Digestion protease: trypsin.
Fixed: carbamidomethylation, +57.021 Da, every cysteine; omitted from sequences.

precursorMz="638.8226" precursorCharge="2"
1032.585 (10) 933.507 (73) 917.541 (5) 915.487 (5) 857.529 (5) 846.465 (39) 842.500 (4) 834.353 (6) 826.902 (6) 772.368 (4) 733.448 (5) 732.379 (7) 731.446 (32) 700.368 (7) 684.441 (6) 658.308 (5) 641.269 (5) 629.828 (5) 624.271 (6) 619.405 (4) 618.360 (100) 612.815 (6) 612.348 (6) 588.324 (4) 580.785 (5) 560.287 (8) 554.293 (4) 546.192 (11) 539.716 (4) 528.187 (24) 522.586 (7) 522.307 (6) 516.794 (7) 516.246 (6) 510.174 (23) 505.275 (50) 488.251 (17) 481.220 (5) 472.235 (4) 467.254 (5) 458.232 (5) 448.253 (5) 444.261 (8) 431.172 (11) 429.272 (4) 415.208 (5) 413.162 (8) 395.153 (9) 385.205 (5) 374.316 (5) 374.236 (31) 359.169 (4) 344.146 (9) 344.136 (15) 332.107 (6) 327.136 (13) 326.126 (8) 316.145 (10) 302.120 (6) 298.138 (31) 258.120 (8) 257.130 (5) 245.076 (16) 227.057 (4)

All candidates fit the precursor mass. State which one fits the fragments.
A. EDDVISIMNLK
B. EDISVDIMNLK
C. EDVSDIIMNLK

C. Count the b and y ions that match: 8 for A, 7 for B and 13 for C.

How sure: secure
Assigned peaks: [(618.360, "y5"), (933.507, "y8"), (505.275, "y4"), (846.465, "y7"), (731.446, "y6"), (374.236, "y3"), (528.187, "b5-H2O"), (488.251, "y4-NH3"), (245.076, "b2"), (431.172, "b4"), (546.192, "b5"), (316.145, "a3"), (1032.585, "y9"), (344.146, "b3"), (413.162, "b4-H2O"), (516.794, "y9 2+"), (915.487, "y8-H2O"), (467.254, "y8 2+"), (629.828, "parent-H2O 2+"), (641.269, "b6-H2O"), (772.368, "b7")]